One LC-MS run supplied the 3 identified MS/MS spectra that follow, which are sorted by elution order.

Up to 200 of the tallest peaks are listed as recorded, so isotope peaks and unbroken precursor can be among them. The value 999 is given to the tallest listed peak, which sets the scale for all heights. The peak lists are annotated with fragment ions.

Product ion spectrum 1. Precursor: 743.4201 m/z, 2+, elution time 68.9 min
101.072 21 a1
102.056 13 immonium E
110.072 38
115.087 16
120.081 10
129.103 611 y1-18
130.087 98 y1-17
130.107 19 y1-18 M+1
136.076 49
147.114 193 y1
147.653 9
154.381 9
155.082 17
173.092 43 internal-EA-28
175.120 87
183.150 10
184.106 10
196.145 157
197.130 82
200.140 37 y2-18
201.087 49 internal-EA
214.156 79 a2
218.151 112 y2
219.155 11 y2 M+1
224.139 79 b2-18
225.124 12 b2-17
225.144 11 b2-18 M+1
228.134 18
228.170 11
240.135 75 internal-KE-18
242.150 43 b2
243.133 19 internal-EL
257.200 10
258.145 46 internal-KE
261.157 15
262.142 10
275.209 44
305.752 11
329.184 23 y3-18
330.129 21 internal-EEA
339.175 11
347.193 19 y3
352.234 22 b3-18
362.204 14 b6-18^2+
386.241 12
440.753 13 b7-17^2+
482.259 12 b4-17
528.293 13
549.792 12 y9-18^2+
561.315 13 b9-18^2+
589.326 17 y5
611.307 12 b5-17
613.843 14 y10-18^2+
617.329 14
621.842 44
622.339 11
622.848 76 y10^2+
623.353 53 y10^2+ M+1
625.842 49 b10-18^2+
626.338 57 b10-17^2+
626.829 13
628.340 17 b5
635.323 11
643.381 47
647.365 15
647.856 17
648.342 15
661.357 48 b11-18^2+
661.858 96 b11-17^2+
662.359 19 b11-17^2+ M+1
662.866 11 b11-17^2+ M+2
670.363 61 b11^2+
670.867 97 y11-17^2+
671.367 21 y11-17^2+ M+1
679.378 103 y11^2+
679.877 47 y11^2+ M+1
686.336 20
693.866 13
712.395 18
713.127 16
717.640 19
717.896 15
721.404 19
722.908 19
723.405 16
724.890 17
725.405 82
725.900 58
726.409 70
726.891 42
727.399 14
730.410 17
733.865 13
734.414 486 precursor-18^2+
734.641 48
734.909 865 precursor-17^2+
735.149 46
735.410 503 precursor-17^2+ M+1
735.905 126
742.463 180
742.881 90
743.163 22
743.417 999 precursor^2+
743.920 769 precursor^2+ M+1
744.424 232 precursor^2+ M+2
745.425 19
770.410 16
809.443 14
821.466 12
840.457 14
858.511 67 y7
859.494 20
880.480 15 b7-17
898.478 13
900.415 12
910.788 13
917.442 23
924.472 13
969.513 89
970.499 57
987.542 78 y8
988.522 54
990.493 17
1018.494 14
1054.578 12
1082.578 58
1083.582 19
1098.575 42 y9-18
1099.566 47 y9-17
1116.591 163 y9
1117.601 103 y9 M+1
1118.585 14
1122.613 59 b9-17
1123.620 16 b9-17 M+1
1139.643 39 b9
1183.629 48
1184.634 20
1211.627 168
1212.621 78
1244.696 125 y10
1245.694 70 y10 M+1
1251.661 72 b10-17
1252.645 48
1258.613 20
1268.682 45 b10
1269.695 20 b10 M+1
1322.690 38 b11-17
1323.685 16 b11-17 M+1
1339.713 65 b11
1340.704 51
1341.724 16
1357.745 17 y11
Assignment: QLKEELRLEEAK
Assignment confidence: 0.99
Elemental formula: C64H112N18O22
Monoisotopic mass: 1484.8199 Da
Explained intensity: 73%
Species: Homo sapiens

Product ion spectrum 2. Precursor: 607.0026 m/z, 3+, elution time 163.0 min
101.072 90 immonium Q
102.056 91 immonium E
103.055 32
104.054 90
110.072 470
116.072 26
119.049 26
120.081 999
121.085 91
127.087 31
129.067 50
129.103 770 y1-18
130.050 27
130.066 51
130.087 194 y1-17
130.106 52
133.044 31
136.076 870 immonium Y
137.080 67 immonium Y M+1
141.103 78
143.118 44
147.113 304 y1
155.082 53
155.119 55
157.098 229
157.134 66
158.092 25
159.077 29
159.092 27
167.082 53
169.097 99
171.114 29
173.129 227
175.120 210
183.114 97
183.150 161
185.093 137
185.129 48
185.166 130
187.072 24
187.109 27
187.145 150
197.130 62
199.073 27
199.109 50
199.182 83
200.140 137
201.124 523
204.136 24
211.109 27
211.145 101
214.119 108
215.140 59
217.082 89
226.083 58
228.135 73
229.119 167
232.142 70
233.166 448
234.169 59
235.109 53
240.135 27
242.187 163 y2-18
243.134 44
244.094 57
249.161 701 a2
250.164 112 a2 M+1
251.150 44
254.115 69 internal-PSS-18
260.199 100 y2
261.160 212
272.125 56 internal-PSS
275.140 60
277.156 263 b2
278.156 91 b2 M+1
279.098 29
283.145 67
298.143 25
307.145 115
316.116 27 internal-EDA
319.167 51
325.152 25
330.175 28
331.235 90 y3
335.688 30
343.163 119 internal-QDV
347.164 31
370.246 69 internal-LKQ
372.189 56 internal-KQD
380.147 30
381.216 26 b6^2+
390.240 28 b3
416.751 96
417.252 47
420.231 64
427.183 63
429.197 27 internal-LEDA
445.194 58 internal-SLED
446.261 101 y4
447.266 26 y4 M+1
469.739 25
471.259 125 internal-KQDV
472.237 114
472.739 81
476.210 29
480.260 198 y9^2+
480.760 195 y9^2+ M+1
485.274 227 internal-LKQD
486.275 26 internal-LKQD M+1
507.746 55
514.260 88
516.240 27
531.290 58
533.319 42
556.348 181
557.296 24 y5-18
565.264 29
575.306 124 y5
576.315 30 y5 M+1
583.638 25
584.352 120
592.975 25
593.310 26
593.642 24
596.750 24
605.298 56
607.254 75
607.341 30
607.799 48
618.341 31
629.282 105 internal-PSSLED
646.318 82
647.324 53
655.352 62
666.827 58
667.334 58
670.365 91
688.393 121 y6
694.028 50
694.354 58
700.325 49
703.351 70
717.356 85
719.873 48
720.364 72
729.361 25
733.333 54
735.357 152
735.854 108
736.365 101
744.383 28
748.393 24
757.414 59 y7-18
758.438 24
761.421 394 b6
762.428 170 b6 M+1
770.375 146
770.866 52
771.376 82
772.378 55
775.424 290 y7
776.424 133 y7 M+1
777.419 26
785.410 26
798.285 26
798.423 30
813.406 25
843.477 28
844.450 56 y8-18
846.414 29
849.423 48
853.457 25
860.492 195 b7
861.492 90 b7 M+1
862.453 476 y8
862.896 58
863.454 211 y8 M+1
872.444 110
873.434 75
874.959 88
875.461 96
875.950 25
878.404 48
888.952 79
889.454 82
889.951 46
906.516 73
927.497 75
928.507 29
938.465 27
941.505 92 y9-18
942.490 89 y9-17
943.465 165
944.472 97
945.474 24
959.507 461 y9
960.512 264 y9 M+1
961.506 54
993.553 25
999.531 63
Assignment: YILKQDVPSSLEDALK
Assignment confidence: 0.99
Elemental formula: C82H135N19O27
Monoisotopic mass: 1817.9775 Da
Explained intensity: 42%
Species: Homo sapiens

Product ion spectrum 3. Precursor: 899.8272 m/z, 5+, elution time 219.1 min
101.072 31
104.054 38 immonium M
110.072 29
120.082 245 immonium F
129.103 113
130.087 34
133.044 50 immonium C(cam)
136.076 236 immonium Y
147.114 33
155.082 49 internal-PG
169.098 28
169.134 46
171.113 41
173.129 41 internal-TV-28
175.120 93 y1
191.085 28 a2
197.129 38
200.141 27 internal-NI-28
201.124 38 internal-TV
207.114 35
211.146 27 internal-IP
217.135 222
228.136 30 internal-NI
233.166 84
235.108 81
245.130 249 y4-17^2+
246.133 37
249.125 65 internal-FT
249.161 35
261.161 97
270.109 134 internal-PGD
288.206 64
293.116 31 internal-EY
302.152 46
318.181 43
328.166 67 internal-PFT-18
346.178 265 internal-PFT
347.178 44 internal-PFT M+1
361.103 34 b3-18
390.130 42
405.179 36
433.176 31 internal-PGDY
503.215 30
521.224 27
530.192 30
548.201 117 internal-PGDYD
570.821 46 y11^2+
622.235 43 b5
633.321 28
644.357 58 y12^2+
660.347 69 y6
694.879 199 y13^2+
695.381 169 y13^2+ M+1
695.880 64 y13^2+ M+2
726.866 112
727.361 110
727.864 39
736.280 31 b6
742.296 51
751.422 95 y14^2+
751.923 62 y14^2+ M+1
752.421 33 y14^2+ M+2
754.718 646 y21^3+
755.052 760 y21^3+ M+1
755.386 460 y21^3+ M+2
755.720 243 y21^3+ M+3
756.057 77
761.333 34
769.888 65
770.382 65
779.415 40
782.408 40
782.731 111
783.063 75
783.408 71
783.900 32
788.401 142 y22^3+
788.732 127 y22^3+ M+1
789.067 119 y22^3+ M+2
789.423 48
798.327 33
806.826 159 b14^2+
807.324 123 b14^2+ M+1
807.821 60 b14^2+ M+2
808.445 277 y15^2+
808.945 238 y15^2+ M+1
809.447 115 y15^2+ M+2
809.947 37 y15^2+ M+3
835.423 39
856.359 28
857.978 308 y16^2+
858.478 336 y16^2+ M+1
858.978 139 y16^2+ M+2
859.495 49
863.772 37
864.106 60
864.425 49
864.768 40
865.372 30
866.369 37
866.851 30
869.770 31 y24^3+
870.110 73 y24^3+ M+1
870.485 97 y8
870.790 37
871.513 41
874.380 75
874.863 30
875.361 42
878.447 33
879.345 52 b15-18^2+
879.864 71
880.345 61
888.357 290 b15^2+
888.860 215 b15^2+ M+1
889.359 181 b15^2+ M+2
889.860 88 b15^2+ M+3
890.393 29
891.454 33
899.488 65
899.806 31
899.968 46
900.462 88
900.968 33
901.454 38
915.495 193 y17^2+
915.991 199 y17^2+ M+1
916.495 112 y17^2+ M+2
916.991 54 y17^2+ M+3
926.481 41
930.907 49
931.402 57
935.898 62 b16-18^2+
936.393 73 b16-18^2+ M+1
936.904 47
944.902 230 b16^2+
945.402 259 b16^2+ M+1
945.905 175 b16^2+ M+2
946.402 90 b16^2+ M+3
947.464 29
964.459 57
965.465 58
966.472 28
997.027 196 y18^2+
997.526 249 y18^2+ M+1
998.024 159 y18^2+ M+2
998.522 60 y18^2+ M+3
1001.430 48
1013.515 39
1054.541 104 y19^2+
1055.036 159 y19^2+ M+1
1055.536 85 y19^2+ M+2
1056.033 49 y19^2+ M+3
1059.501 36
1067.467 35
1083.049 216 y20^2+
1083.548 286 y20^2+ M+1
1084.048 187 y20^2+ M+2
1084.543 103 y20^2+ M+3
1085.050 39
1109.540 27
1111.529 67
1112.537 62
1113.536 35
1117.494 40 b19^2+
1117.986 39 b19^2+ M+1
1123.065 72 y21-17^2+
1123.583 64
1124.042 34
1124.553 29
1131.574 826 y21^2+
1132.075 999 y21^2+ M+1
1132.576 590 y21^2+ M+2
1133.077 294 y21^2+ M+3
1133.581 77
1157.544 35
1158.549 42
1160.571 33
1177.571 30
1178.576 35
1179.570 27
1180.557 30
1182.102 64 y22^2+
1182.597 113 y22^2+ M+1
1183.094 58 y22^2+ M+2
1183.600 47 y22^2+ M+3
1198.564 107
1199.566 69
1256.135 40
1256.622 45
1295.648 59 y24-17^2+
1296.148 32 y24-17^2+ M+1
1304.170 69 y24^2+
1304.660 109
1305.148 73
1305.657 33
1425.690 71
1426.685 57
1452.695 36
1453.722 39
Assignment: MSC[Carbamidomethyl]KDNKDGSC[Carbamidomethyl]TVEYIPFTPGDYDVNITFGGRPIPGSPFR
Assignment confidence: 0.99
Elemental formula: C197H296N52O63S3
Monoisotopic mass: 4494.0719 Da
Explained intensity: 73%
Species: Homo sapiens

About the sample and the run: This one is from Homo sapiens. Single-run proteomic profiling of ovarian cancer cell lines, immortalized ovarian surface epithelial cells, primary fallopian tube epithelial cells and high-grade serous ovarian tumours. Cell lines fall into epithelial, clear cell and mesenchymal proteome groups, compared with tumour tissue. Sample conditions: material: cell line; strain: IOSE397. Proteolysis was carried out with trypsin. Frag. method: HCD.